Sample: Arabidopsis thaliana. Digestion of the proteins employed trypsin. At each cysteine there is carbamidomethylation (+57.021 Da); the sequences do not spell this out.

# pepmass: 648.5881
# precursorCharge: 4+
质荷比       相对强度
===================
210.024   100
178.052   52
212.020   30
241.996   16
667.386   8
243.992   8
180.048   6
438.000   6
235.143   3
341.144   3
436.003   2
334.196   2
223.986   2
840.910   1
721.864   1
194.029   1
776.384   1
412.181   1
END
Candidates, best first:
#1 YKDHQTLSIQEVPENAAPGQLPR (prob. 60%)
Neutral mass: 2590.323 Da
Fragment matches: y6 at 667.386; y6++ at 334.196; b12++ at 721.864